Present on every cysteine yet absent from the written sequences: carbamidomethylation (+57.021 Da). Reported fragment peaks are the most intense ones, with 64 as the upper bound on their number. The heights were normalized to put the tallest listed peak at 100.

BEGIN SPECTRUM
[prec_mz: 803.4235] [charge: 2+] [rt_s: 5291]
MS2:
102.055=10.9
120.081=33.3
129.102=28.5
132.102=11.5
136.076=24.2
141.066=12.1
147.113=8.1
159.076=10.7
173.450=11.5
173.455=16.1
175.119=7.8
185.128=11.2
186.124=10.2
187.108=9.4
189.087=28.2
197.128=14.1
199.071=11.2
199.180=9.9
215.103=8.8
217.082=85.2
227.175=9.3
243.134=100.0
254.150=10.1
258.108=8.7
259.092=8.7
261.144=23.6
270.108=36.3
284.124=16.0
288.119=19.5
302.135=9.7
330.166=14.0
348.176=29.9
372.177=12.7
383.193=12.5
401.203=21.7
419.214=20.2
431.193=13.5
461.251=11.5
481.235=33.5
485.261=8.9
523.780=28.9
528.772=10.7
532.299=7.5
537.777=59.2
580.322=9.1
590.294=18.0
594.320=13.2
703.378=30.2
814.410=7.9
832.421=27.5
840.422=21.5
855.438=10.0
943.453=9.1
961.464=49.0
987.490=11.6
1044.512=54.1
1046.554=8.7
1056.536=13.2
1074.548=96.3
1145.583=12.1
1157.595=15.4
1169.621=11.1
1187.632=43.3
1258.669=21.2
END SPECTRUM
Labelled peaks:
243.134	y2-H2O
1074.548	b9
217.082	internal-SE
537.777	b9(2+)
961.464	b8
1187.632	b10
270.108	internal-ASE-H2O
481.235	b8(2+)
120.081	immonium F
703.378	b6
348.176	y3
189.087	internal-SE-CO
832.421	b7
261.144	y2
401.203	y4-H2O
1258.669	b11
419.214	y4
288.119	internal-ASE
590.294	b5
330.166	y3-H2O
1056.536	b9-H2O
594.320	b10(2+)
372.177	internal-ELE
141.066	internal-AS-H2O
132.102	y1
461.251	b4
185.128	internal-IA
199.071	internal-SE-H2O
1169.621	b10-H2O
102.055	immonium E
159.076	internal-AS
528.772	b9-H2O(2+)
186.124	internal-GK
199.180	internal-LI-CO
227.175	internal-LI
943.453	b8-H2O
485.261	internal-LEEL
258.108	internal-QE
259.092	internal-EE
1046.554	a9
814.410	b7-H2O
532.299	y5
Suggested sequence: FGKQELEELIASEL
Probability: 0.99
Modifications: none | Molecular formula: C72H116N16O25 | Share of listed intensity explained: 74% | From protein: Thioredoxin-like domain-containing protein (SMUL_2057, A0AA86APB3) | Species: Sulfurospirillum multivorans | Measured neutral mass: 1604.832 Da
Likely interfering peptide: DVSFIGFGTFSTATR (2+, m/z 803.40): y1 175.119, b2 215.103, b3 302.135, y8 840.422, y9 987.490, y10 1044.512, y11 1157.595

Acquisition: Organisms in this study: Sulfurospirillum multivorans and Sulfurospirillum cavolei NBRC 109482. The proteins underwent trypsin digestion. Run on Orbitrap Fusion, fragmented with HCD.